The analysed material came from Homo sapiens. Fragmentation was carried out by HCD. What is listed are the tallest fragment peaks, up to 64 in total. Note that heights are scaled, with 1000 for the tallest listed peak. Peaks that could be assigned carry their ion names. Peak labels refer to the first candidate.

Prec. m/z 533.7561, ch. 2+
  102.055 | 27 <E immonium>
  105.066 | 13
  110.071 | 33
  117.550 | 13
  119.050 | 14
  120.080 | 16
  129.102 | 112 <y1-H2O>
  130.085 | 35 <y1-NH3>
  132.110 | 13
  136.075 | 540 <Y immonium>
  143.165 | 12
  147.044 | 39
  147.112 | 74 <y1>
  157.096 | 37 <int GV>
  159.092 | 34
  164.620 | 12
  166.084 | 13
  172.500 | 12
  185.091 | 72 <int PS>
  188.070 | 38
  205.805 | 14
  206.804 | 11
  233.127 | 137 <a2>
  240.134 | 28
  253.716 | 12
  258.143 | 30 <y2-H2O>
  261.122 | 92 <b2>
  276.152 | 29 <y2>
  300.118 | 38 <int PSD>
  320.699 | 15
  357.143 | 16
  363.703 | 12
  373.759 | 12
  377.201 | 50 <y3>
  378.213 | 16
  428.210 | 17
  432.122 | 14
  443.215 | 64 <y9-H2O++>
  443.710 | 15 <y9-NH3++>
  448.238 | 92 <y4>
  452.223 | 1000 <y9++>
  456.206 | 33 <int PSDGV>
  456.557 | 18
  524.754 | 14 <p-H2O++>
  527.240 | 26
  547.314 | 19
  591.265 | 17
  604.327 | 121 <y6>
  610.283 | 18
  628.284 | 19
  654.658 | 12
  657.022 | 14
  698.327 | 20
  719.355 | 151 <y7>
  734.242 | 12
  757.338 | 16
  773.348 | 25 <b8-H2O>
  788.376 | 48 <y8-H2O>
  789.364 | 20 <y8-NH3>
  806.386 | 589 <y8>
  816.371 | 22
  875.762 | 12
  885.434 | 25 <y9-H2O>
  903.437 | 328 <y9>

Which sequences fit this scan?
#1 YPSDGVATEK (confidence 0.99)

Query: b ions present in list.
b2.

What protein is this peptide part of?
Transketolase (TKT, P29401), residues 447 to 456.

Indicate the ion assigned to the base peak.
Peak m/z 452.223 -> y9++: the last 9 residues (PSDGVATEK), charge 2+.